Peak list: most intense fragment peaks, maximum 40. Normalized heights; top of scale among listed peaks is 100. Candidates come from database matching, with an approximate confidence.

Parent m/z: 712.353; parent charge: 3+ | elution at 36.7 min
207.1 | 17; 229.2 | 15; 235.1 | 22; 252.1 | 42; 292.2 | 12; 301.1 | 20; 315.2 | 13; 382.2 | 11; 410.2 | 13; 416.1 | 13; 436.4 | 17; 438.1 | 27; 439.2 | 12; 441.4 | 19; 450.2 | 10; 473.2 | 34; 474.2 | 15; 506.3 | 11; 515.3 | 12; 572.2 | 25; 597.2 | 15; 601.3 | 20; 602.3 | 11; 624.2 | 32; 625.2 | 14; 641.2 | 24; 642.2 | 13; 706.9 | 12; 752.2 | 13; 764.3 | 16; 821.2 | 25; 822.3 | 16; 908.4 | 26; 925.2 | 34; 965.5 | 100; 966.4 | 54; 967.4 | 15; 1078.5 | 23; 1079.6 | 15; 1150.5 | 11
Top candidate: HNGEWKFSAIGSGYQGGLAR 99%
Elemental formula: C95H139N29O28; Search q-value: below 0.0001; Species: Bacillus subtilis
Ion assignments: y4 416.1; y5 473.2; y6 601.3; y7 764.3; y8 821.2; y9 908.4; y10 965.5; y11 1078.5; b2 252.1; b4 438.1; b5 624.2; b6 752.2; b7²⁺ 450.2; b2-NH3 235.1; y5 M+1 474.2; b5 M+1 625.2; y8 M+1 822.3; y10 M+1 966.4; y11 M+1 1079.6

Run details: Organism: Bacillus subtilis subsp. subtilis NCIB 3610 = ATCC 6051 = DSM 10. Sample details: strain: NCIB 3610; material: pellicle biofilm cells; time: 28 h. The protease used was trypsin. Fragmentation by HCD. Fragment tolerance: 0.5 m/z.